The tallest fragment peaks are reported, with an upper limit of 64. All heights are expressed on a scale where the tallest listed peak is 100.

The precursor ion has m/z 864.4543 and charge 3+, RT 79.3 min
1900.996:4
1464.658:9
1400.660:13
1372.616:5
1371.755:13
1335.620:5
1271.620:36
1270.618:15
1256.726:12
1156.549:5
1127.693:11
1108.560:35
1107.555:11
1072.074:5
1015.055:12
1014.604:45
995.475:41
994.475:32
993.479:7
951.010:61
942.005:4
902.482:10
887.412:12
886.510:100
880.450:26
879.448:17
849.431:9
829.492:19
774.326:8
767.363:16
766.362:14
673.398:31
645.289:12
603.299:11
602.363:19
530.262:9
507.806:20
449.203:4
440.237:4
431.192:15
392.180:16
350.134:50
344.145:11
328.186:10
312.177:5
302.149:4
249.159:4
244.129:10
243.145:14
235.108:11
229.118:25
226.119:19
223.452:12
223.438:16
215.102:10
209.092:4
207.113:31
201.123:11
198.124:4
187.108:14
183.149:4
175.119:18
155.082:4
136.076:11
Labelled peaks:
  155.08 int(PG)
  175.12 y1
  187.11 int(DV-CO)
  201.12 int(SI)
  207.11 a2
  215.10 int(DV)
  229.12 int(EV)
  235.11 b2
  243.15 int(NK)
  302.15 int(PGF)
  344.15 int(EVD)
  350.13 b3
  431.19 b4-H2O
  449.20 b4
  507.81 y11(2+)
  530.26 int(PGFEV)
  602.36 y6
  645.29 int(PGFEVD)
  673.40 y7
  829.49 y9
  886.51 y10
  902.48 y18(2+)
  942.01 y19-H2O(2+)
  951.01 y19(2+)
  1014.60 y11
  1015.06 y20(2+)
  1072.07 y21(2+)
  1127.69 y12
  1256.73 y13
  1335.62 b12
  1371.76 y14
  1464.66 b13
  1901.00 y19
First choice: SFDVNKPGFEVDEIKGGVAGGSILR
Chance of being right: 99%
Theoretical neutral mass: 2590.3391 Da
Source protein: protein-synthesizing GTPase (KK1_029165, A0A151S2U9)
Protein's organism: Cajanus cajan
Neutral mass: 2590.341 Da
Order taken from the database: S1-F2, G8-V11, G17-V18, G20-L24

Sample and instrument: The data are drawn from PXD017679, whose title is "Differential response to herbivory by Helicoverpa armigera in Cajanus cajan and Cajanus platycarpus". Sample species: Cajanus cajan. Recorded for this sample: material: leaf. Digestion enzyme: trypsin. Source instrument: Q Exactive HF.